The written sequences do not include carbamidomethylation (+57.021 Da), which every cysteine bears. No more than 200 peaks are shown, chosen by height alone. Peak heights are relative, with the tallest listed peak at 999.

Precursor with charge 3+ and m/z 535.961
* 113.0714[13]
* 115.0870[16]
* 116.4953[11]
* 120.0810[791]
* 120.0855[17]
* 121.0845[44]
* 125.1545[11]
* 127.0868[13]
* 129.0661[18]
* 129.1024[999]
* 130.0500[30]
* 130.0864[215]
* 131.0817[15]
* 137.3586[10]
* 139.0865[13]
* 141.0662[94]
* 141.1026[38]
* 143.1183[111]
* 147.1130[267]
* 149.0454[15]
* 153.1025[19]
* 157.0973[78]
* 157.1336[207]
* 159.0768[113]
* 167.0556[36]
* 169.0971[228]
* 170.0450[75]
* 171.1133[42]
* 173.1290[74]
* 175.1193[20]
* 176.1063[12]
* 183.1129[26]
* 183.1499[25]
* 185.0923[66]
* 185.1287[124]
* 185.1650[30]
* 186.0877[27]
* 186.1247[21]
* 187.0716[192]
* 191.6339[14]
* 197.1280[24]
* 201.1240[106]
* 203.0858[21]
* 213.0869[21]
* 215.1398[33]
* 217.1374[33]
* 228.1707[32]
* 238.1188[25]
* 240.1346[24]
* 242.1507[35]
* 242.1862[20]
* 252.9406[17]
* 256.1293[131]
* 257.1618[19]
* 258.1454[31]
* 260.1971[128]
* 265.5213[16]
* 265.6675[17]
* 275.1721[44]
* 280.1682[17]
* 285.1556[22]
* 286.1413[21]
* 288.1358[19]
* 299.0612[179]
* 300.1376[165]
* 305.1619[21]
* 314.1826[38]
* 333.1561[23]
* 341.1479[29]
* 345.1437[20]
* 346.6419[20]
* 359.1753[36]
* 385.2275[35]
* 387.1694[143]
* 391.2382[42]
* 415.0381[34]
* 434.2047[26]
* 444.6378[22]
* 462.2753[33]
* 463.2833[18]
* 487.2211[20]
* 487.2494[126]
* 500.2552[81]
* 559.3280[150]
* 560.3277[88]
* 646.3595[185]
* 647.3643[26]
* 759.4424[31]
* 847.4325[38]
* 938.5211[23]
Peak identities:
- y1 +K, 147.1130
- y2 +I, 260.1971
- y3 +M, 391.2382
- y4 +A, 462.2753
- y5 +P, 559.3280
- y5++, 280.1682
- y6 +S, 646.3595
- y7 +I, 759.4424
- b2 +VK, 228.1707
- b9, 847.4325
- y1-H2O, 129.1024
- y1-NH3, 130.0864
- y2-H2O, 242.1862
- int(GGA), 186.0877
- int(SPA-H2O), 238.1188
- int(SPA), 256.1293
- int(PAM), 300.1376
- int(KGGA), 314.1826
- int(GGAF), 333.1561
- int(SPAM), 387.1694
- immonium F, 120.0810
- immonium F isotope, 121.0845
- y4 isotope, 463.2833
- y5 isotope, 560.3277
- y6 isotope, 647.3643
Assignment: VKGGAFTGEISPAMIK
Confidence: very strong
Theoretical neutral mass: 1604.8596 Da
Explained intensity: 55%
Bond coverage: 8 of 15
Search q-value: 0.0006
Measured neutral mass: 1604.861 Da
Order not fixed by the main ion series: V1-K2, G3-E9

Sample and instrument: Digested with trypsin. Setup: Q Exactive, HCD.